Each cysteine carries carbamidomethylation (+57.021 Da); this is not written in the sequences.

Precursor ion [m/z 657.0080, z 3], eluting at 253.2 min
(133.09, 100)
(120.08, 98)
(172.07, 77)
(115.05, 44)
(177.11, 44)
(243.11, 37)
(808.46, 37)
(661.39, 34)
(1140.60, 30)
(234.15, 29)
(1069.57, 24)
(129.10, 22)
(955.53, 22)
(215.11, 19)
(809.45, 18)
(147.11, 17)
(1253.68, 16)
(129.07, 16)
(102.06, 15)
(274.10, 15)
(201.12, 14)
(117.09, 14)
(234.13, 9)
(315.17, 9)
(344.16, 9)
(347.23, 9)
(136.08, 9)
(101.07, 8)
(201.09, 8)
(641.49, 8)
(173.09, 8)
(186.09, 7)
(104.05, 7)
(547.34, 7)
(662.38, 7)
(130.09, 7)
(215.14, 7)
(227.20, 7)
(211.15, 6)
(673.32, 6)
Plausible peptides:
* [Carbamyl]-AGATSEGVLANFFNSLLSK	0.99
Modifications: carbamylation on the N-terminus; Theoretical neutral mass: 1967.9953 Da; Precursor error: +3.5 ppm; Intensity explained: 72%; Backbone bonds with an ion: 14 of 18
Explained peaks:
101.07 → internal GA-CO
102.06 → imm. E
115.05 → b1
120.08 → imm. F
129.07 → internal GA
129.10 → y1-H2O
130.09 → y1-NH3
147.11 → y1
172.07 → b2
173.09 → internal AT
186.09 → internal AN
201.12 → internal SL
215.11 → a3
234.15 → y2
243.11 → b3
274.10 → internal SEG
315.17 → internal NSL
344.16 → b4
347.23 → y3
547.34 → y5
661.39 → y6
808.46 → y7
955.53 → y8
1069.57 → y9
1140.60 → y10
1253.68 → y11

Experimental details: The sample analysed here came from Homo sapiens. The sample: material: cell line; strain: IGROV1CP. The digestion used trypsin. The data were collected using HCD fragmentation.